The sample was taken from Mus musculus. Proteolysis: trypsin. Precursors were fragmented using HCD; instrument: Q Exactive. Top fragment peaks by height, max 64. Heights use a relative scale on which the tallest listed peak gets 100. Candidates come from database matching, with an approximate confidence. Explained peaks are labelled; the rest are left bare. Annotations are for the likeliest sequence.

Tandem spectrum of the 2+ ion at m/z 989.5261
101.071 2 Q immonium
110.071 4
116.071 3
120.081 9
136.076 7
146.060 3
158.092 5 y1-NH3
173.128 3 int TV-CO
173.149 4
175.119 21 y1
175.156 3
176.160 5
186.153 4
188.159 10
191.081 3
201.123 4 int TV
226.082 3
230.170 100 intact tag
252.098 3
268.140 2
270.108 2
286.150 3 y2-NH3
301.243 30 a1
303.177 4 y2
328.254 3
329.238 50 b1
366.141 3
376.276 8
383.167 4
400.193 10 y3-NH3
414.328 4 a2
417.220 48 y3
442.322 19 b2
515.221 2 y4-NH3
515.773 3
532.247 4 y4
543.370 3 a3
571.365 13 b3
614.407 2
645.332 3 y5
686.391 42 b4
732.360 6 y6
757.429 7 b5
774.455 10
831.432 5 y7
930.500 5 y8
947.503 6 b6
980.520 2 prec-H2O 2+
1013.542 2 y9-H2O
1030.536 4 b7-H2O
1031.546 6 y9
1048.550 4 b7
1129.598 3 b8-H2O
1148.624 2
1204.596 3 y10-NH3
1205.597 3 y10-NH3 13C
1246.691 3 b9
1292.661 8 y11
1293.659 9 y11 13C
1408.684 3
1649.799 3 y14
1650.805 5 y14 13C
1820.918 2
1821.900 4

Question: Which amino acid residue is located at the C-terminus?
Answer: R, that is, arginine.

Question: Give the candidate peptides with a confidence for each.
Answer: [TMT6plex]-VLEDAW[Trp->Kynurenin]TVVSLDNQR - 90%